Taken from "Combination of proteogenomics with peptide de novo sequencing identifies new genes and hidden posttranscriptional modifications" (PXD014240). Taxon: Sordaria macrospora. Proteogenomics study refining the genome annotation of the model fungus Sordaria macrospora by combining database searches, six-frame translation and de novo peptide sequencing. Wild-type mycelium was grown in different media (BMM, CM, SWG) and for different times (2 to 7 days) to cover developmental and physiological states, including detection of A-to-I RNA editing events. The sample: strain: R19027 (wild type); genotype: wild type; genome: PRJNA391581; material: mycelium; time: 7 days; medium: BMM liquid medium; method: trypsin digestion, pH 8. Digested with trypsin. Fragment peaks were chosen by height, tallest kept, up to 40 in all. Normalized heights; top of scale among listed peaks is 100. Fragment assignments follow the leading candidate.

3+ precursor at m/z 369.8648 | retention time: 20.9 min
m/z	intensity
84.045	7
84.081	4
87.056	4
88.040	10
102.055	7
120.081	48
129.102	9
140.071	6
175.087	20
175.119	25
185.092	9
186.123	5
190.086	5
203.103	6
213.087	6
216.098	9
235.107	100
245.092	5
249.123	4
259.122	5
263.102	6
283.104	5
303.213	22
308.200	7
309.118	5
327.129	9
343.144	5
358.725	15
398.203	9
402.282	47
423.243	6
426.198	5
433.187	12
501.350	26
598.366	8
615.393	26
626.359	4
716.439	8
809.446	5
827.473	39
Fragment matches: a2 at 235.107, F immonium at 120.081, y3 at 402.282, y7-H2O at 827.473, y5 at 615.393, y4 at 501.350, y1 at 175.119, y2 at 303.213, y6(2+) at 358.725, a1 at 88.040, TN internal at 216.098, y6 at 716.439, y5-NH3 at 598.366, y5(2+) at 308.200, E-H2O immonium at 84.045, E immonium at 102.055, y7(2+) at 423.243, b2 at 263.102, b2-H2O at 245.092, K-NH3 immonium at 84.081, N immonium at 87.056
Call: DFETNVVKR
Est. probability: 0.99
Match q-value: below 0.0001
Source protein: PH domain-containing protein (SMACR_06313, A0A8S9A2Y7)
Residues: 222-230
Neutral mass: 1106.573 Da